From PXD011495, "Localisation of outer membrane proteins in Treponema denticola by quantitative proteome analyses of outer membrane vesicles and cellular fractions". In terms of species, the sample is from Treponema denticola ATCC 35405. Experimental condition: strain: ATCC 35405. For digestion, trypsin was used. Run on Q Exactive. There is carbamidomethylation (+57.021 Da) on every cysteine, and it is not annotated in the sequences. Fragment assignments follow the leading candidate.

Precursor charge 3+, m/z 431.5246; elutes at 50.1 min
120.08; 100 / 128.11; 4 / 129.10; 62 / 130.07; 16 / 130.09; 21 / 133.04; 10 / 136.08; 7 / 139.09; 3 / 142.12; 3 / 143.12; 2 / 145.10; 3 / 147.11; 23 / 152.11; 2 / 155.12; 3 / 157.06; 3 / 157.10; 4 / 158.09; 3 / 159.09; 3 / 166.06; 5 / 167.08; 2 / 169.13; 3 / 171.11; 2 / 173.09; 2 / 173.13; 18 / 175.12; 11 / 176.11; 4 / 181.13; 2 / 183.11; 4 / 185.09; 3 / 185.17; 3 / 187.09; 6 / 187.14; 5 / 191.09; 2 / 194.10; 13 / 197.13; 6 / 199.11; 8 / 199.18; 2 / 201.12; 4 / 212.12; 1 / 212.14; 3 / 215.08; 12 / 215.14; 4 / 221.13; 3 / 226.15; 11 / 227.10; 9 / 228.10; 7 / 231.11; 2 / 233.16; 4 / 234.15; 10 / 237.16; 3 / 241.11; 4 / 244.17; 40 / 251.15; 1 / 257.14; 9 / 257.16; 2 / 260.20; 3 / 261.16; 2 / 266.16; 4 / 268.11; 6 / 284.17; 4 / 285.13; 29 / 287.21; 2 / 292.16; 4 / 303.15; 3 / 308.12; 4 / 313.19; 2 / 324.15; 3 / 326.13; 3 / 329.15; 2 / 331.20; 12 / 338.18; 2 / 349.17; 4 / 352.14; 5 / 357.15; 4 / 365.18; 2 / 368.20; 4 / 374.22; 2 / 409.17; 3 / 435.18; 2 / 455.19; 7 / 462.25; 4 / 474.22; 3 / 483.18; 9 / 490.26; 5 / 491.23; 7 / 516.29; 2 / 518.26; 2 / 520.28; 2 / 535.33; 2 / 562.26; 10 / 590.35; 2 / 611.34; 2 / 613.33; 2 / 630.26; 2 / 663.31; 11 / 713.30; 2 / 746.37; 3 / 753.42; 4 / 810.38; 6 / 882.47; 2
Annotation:
mz,ion
147.11,y1
244.17,y2
331.20,y3
491.23,y4
562.26,y5
663.31,y6
810.38,y7
474.22,y8(2+)
215.08,b2
483.18,b4
630.26,b5
129.10,y1-H2O
130.09,y1-NH3
226.15,y2-H2O
313.19,y3-H2O
157.10,y3-H2O(2+)
713.30,b6-H2O
357.15,b6-H2O(2+)
130.07,a1
187.09,a2
455.19,a4
145.10,int TA-CO
167.08,int SP-H2O
173.09,int TA
185.09,int SP
257.14,int HF-CO
285.13,int HF
326.13,int GMH
120.08,immonium F
133.04,immonium C(cam)
Best match: (+26.02)-MGMHFTACSPK (confidence 90%)
Modified residues: an acetaldehyde adduct on the N-terminus
Calculated mass: 1291.5512 Da
Precursor mass error: +0.6 ppm
Backbone bonds with an ion: 9 of 10
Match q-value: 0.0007
Protein's organism: Treponema denticola